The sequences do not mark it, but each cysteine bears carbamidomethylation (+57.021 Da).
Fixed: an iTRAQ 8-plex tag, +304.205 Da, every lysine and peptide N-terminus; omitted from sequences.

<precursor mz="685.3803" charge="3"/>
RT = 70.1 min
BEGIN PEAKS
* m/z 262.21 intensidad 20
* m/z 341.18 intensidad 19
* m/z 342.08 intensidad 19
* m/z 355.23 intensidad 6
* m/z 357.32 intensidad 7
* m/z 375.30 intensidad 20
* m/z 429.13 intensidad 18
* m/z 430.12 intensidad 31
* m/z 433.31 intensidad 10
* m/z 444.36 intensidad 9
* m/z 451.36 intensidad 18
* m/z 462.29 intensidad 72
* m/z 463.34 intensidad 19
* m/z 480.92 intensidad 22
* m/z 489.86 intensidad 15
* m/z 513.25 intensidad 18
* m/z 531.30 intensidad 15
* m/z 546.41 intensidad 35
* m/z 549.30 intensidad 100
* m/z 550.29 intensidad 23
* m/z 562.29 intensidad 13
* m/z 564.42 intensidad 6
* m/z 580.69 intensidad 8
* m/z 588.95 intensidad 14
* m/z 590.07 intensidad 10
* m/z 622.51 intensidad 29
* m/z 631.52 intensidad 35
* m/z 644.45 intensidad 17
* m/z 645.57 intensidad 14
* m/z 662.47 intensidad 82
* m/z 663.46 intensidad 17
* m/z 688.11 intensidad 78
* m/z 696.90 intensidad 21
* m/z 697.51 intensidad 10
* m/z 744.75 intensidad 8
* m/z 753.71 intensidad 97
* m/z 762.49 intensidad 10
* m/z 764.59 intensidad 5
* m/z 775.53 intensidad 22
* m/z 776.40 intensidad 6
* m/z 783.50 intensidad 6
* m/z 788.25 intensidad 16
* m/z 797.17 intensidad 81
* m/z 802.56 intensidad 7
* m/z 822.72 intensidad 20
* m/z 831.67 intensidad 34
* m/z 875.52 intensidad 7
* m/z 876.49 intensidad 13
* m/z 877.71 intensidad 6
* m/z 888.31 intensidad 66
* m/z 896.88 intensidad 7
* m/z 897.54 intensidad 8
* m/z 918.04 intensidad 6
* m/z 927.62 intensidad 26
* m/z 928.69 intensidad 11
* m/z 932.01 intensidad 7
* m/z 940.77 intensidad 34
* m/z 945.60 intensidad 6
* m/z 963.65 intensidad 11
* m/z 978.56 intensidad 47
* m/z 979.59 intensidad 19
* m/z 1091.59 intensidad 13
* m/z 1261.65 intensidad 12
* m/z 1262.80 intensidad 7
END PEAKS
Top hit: QELSSELSTLLSSLSR
Conf.: secure
Next best: none found
Mods: only the fixed ones | Precursor mass error: -0.9 ppm | Share of listed intensity explained: 72% | Backbone bonds with an ion: 13 of 15 | Measured neutral mass: 2053.119 Da
Explained peaks: 549.30 (y5) | 753.71 (b11++) | 662.47 (y6) | 797.17 (b12++) | 688.11 (b10-H2O++) | 462.29 (y4) | 888.31 (b14-H2O++) | 978.56 (b6) | 631.52 (b9-H2O++) | 546.41 (b7++) | 831.67 (b13-H2O++) | 940.77 (b15++) | 550.29 (y5 isotope) | 775.53 (y7) | 696.90 (b10++) | 375.30 (y3) | 262.21 (y2) | 463.34 (y4 isotope) | 979.59 (b6 isotope) | 644.45 (y6-H2O) | 663.46 (y6 isotope) | 531.30 (y5-H2O) | 876.49 (y8) | 562.29 (b2) | 1091.59 (b7) | 963.65 (y9) | 762.49 (b4) | 433.31 (b1) | 444.36 (y4-H2O) | 802.56 (y15-H2O++) | 357.32 (y3-H2O) | 776.40 (y7 isotope) | 945.60 (y9-H2O)

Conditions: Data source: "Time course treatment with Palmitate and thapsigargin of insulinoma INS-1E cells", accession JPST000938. In terms of species, the sample is from Rattus rattus. Sample conditions: material: INS-1E insulinoma cells; strain: INS-1E. Digestion of the proteins employed trypsin. The measurements used LTQ Orbitrap Velos as the mass spectrometer and CID for fragmentation. Fragment masses are of low resolution, good to about 0.5 m/z.